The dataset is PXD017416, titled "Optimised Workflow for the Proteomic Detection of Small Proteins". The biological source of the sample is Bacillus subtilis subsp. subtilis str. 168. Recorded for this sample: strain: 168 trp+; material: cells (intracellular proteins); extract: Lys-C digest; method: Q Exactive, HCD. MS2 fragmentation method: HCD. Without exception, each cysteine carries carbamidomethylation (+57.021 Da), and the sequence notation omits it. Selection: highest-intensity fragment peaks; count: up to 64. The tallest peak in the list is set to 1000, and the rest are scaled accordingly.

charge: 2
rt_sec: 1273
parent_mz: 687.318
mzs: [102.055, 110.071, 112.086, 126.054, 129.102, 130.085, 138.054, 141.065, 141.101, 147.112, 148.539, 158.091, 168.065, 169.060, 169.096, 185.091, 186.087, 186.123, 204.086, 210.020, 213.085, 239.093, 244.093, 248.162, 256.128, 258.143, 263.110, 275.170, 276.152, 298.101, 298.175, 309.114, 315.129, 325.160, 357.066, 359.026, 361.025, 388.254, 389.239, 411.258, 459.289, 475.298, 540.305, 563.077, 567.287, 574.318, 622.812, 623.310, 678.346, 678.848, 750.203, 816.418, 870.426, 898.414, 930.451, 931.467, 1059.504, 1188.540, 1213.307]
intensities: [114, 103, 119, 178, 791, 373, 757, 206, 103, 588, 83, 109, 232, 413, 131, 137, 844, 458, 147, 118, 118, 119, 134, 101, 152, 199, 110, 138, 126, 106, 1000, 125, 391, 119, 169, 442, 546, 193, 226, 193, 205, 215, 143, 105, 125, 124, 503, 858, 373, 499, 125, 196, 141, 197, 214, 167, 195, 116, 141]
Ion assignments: b2 = 186.087, y1-18 = 129.102, y1 = 147.112, b2-17 = 169.060, b3 = 315.129, y1-17 = 130.085, y4 = 459.289, y2-17 = 258.143, y7 = 816.418, y9 = 1059.504, y3 = 388.254, y2 = 275.170, y5 = 574.318, y10 = 1188.540, imm E = 102.055, a2 = 158.091, b3-17 = 298.101
Best candidate: ANEENNQDALQK, almost certain, 99%
Modifications: none | Elemental formula: C54H88N18O24 | Monoisotopic mass: 1372.6219 Da | Intensity explained: 33% | Bond coverage: 8 of 11 | Protein's organism: Bacillus subtilis | Precursor neutral mass: 1372.621 Da | Peptide ends: one end was not made by the enzyme